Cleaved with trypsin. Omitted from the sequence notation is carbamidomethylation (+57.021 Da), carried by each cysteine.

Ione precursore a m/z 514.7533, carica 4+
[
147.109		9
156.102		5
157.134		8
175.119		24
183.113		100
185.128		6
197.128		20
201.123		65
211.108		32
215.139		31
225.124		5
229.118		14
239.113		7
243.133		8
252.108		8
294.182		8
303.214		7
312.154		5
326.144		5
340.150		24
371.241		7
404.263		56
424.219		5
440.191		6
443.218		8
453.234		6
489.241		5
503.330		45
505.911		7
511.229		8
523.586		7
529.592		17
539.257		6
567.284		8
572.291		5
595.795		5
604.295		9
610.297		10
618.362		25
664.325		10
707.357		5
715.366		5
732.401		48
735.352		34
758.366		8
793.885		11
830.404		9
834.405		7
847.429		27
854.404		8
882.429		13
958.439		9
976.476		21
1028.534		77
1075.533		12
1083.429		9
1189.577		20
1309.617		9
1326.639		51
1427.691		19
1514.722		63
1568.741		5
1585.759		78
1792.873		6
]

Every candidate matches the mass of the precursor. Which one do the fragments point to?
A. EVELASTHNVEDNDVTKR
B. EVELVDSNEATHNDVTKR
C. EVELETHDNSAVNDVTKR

A, i.e. EVELASTHNVEDNDVTKR.

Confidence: 99%
Fragment annotation: 1585.76 [y14+] | 201.12 [a2+] | 1514.72 [y13+] | 404.26 [y3+] | 1326.64 [y11+] | 732.40 [y6+] | 503.33 [y4+] | 211.11 [b2-H2O+] | 215.14 [int(EL-CO)] | 847.43 [y7+] | 618.36 [y5+] | 340.15 [b3-H2O+] | 175.12 [y1+] | 976.48 [y8+] | 1189.58 [y10+] | 1427.69 [y12+] | 229.12 [b2+] | 1075.53 [y9+] | 830.40 [y7-NH3+] | 1309.62 [y11-NH3+] | 157.13 [int(LA-CO)] | 252.11 [int(HN)] | 243.13 [int(EL)] | 239.11 [int(TH)] | 303.21 [y2+] | 453.23 [b4-H2O+] | 440.19 [int(STHN)] | 185.13 [int(LA)] | 1568.74 [y14-NH3+] | 225.12 [int(EL-H2O)] | 424.22 [y7++] | 715.37 [y6-NH3+] | 326.14 [int(STH)]